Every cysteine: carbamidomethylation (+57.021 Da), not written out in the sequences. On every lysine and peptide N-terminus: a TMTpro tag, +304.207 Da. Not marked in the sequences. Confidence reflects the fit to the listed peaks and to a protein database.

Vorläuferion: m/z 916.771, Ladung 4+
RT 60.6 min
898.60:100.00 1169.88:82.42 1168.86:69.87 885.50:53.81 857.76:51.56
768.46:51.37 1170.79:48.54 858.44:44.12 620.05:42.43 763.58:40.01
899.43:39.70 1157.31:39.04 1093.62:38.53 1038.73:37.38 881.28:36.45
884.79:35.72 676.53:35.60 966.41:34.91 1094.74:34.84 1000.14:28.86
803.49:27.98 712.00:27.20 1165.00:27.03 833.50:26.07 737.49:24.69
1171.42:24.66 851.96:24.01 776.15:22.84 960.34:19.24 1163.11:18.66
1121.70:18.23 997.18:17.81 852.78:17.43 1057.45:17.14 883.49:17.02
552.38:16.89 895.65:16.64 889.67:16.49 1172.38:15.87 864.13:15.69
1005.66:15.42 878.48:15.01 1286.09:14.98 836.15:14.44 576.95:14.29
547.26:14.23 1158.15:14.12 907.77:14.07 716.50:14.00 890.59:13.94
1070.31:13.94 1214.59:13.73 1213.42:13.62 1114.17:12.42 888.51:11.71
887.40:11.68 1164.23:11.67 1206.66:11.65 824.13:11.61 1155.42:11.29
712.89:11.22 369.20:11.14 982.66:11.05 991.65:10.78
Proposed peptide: KPYQLIAQDNETEKPIDSETK
Probability correct: 0.99
Close rivals: none
Modifications: only the fixed ones
Chemical formula: C138[13C]28H271N31[15N]8O51
Calculated monoisotopic mass: 3663.0513 Da
Share of listed intensity explained: 32%
From protein: Excitatory amino acid transporter 1 (SLC1A3, P43003)
Protein positions: 521-541
Taxon: Homo sapiens
Order taken from the database: P2-L5, N10-E11, P15-I16, S18-E19, T20-K21
Labelled peaks:
552.38 → y2
768.46 → y4
883.49 → y5
1093.62 → y7
763.58 → y8^2
878.48 → y10^2
1000.14 → y12^2
1057.45 → y13^2
1121.70 → y14^2
1157.31 → y15^2
737.49 → b1
369.20 → b1^2
620.05 → b5^2
676.53 → b6^2
712.00 → b7^2
776.15 → b8^2
833.50 → b9^2
1005.66 → b12^2
1070.31 → b13^2
966.41 → b17^3

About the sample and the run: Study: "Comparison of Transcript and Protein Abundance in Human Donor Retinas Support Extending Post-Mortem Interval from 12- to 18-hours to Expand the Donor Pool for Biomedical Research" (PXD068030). The sample comes from Homo sapiens. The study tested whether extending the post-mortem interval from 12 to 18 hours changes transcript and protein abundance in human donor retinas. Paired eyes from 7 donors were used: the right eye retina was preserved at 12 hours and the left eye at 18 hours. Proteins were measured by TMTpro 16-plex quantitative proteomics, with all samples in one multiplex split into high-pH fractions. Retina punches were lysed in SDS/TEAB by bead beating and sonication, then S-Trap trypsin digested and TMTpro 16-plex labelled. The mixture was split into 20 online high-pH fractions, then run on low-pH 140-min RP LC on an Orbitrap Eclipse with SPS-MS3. Conditions of this sample: material: retina (macular punch inferior to fovea); mixed in multiplex: post-mortem interval 12 h and 18 h, 7 donors; fraction: high pH fraction 34% acetonitrile. Digested with trypsin. Instrument: Orbitrap Eclipse (fragmentation by CID). Fragment m/z values are accurate only to about 0.5.